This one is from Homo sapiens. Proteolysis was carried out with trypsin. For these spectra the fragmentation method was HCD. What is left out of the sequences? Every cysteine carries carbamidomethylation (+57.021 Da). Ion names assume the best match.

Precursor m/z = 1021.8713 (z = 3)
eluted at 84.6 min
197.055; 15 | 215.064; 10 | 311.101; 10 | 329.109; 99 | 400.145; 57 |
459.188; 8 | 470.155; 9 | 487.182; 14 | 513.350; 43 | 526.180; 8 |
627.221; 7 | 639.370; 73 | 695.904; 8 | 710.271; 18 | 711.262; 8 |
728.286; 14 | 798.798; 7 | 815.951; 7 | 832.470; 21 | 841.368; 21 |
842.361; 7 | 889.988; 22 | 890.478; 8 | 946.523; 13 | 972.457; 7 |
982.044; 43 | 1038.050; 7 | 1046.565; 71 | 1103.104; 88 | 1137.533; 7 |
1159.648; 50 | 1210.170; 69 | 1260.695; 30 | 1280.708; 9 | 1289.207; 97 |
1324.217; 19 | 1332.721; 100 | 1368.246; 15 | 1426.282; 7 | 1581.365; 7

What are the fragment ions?
513.350: y4, 639.370: y11++, 832.470: y14++ +CIL, 889.988: y15++ +D, 946.523: y16++ +L, 982.044: y17++ +A, 1046.565: y18++ +E, 1103.104: y19++ +L, 1159.648: y20++ +L, 1210.170: y21++ +T, 1260.695: y22++ +T, 1289.207: y23++ +G, 1332.721: y24++ +S, 1368.246: y25++ +A, 215.064: b2 +(+42.01)-DG, 329.109: b3 +N, 400.145: b4 +A, 487.182: b5 +S, 972.457: b10, 1038.050: y18-NH3++, 1324.217: y24-NH3++, 197.055: b2-H2O, 311.101: b3-H2O, 470.155: b5-NH3, 728.286: b8-H2O, 841.368: b9-H2O

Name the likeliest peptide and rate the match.
(+42.01)-DGNASGTTLLEALDCILPPTRPTDKPLR [probable]